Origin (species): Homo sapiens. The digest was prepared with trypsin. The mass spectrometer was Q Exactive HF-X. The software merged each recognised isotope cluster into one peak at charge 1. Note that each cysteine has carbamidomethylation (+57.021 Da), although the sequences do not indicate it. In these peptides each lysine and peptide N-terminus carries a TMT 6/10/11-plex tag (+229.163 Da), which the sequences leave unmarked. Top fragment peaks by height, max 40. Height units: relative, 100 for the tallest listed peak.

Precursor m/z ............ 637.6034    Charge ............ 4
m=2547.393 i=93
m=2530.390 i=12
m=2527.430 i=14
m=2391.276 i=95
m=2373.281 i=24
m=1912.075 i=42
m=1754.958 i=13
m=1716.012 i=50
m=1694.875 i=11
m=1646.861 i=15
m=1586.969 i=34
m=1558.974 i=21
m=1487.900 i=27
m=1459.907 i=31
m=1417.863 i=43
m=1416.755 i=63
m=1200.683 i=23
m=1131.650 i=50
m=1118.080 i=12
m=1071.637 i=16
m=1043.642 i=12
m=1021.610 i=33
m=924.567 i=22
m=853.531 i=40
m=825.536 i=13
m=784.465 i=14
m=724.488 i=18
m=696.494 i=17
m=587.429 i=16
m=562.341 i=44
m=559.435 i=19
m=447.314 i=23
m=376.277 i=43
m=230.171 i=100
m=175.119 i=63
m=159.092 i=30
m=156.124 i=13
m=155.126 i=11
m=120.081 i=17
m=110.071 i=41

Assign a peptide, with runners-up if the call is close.
KHEAFETDFTVHKDR
Conf.: firm

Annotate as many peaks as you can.
immonium H (110.071); immonium F (120.081); y1+ (175.119); tag ion (230.171); a1+ (559.435); b1+ (587.429); a2+ (696.494); b2+ (724.488); y4+ (784.465); a3+ (825.536); b3+ (853.531); b4+ (924.567); a5+ (1043.642); b5+ (1071.637); y7+ (1131.650); b6+ (1200.683); b8+ (1416.755); b10-H2O+ (1646.861); y12+ (1694.875); b14+ (2373.281); p+ (2547.393)

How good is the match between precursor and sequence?
-0.2 ppm, based on a calculated m/z of 637.6035.

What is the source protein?
Spectrin alpha chain, non-erythrocytic 1 (SPTAN1, Q13813), residues 1911 to 1925.

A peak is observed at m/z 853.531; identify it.
The m/z 853.531 peak is b3+, meaning the first 3 residues (KHE), charge 1+.